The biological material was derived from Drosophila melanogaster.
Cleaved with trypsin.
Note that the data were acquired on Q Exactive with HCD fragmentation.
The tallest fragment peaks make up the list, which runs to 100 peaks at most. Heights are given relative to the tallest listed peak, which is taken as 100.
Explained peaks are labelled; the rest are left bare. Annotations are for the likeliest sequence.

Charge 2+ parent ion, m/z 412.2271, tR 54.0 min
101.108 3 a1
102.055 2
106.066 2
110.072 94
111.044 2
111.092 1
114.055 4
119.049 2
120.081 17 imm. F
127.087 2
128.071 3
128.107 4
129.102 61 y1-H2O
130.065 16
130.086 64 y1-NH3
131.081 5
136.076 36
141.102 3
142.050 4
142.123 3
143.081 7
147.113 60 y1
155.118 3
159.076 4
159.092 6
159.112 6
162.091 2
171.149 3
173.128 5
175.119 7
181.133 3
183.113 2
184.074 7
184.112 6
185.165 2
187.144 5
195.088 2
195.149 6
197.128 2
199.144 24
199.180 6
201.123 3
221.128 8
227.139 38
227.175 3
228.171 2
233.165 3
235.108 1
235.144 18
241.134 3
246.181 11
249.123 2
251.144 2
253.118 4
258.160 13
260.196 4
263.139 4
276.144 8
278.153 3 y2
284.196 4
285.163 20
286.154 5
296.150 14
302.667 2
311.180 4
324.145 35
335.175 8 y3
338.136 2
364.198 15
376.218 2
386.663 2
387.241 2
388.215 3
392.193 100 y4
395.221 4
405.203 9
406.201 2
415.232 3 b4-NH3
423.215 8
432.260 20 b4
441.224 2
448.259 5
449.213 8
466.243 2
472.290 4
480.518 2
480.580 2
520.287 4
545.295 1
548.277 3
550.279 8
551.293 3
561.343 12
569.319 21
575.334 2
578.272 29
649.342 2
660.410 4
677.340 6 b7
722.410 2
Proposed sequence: KGFVGGMK [95%]
Error: -3.1 ppm
Intensity explained: 34%
Cleavages seen: 4 of 7
Protein: BcDNA.GH02220 (OXA1L, Q9Y171)
Location: 372-379
Organism: Drosophila melanogaster
Neutral mass: 822.440 Da